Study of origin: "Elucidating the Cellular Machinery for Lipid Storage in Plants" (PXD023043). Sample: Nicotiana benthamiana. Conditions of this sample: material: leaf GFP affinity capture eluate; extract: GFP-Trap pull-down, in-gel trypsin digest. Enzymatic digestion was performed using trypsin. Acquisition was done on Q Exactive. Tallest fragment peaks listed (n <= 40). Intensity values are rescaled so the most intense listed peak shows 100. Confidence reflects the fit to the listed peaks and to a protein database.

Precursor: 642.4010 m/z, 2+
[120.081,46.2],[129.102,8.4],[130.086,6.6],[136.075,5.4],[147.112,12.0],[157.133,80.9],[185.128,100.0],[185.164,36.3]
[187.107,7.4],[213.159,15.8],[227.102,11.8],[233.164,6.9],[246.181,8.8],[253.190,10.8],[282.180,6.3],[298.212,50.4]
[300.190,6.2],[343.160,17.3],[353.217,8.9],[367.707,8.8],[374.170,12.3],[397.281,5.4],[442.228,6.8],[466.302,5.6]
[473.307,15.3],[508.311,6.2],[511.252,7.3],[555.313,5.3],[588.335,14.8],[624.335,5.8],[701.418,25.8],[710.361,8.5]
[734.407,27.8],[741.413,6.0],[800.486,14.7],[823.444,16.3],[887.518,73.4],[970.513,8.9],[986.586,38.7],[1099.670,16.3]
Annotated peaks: 147.112 -> y1 +K, 246.181 -> y2 +V, 473.307 -> y4 +NL, 588.335 -> y5 +D, 701.418 -> y6 +I, 800.486 -> y7 +V, 887.518 -> y8 +S, 986.586 -> y9 +V, 1099.670 -> y10 +I, 185.128 -> b2 +AI, 298.212 -> b3 +I, 397.281 -> b4 +V, 129.102 -> y1-H2O, 130.086 -> y1-NH3, 466.302 -> b5-H2O, 157.133 -> a2, 185.164 -> internal-IV-CO, 187.107 -> internal-VS, 213.159 -> internal-IV, 282.180 -> internal-IVS-H2O, 300.190 -> internal-IVS, 343.160 -> internal-IDN, 442.228 -> internal-VIDN
First choice: AIIVSVIDNLVK
Conf.: 99%
Modifications: none
Chemical formula: C59H106N14O17
Calculated mass: 1282.7860 Da
Precursor mass error: +1.1 ppm
Matched intensity: 74%
Measured neutral mass: 1282.787 Da